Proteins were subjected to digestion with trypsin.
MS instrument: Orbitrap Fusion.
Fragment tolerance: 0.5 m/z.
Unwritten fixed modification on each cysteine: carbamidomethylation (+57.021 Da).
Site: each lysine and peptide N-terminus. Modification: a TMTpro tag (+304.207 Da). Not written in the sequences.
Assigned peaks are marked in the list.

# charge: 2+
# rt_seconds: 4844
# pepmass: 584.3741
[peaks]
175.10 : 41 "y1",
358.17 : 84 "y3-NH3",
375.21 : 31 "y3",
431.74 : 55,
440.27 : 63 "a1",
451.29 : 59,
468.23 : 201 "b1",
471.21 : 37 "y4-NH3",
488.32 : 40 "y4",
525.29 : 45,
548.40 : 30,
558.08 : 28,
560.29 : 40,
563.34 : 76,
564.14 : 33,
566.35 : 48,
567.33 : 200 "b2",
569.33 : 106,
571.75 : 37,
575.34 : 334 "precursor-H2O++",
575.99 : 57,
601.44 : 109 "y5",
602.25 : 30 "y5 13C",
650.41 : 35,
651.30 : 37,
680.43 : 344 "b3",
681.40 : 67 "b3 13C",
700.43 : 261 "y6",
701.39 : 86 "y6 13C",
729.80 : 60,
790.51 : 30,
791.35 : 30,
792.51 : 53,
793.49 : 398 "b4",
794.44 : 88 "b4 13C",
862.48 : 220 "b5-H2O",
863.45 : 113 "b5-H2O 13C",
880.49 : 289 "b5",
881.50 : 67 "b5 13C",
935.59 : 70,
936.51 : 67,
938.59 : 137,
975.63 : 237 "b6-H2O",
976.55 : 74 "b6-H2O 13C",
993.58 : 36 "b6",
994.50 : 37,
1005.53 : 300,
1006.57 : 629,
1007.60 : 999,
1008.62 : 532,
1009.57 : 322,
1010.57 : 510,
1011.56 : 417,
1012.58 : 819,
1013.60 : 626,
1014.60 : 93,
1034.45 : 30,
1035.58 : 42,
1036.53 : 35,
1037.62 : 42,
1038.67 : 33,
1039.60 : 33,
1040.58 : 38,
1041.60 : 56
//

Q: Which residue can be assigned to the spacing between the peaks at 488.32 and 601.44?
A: The gap comes to 113.12. The residue that fits is leucine or isoleucine (L/I), residue mass 113.08.

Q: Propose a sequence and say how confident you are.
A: YVLLSIR [confident, 99%]

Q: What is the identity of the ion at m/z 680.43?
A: That peak, m/z 680.43, is b3: the first 3 residues (YVL), charge 1+.

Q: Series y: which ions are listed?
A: y1, y3, y4, y5 and y6.

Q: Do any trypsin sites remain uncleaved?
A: Zero.

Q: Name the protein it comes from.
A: Prolyl endopeptidase (PREP, H9FWT3), residues 246 to 252.